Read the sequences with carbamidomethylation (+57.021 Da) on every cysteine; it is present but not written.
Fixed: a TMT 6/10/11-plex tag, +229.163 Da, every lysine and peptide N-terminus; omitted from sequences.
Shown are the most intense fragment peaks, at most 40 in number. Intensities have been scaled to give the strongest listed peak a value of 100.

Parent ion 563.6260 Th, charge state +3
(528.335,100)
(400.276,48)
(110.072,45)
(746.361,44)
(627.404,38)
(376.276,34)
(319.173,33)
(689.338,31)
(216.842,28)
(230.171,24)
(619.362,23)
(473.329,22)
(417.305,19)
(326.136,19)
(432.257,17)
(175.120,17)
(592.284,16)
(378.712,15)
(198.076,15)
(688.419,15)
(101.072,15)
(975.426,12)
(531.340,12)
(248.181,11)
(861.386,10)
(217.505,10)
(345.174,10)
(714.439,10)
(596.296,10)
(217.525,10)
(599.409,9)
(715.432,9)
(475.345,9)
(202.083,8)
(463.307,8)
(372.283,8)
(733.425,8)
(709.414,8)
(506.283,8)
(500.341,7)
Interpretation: GIQVSNDGPCLGSR (99%)
Mods: only the fixed ones | Elemental formula: C66[13C]4H118N21[15N]O24S | Matched intensity: 58% | Cleavages seen: 11 of 13 | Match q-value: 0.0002 | Protein: Long-chain-fatty-acid--CoA ligase 1 (Acsl1, P18163) | Protein positions: 100-113
Fragment matches:
175.12 y1
319.17 y3
432.26 y4
592.28 y5
689.34 y6
345.17 y6^2+
746.36 y7
861.39 y8
975.43 y9
400.28 b2
528.34 b3
627.40 b4
714.44 b5
372.28 a2
500.34 a3
599.41 a4
202.08 int. SN
101.07 immonium Q
230.17 whole tag

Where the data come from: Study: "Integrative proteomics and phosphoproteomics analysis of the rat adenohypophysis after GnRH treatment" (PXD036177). Organism: Rattus norvegicus. Recorded for this sample: material: adenohypophysis; multiplexed conditions: negative control and GnRH (gonadorelin) treated. Cleavage enzyme: trypsin. Data were collected with HCD fragmentation on Q Exactive HF.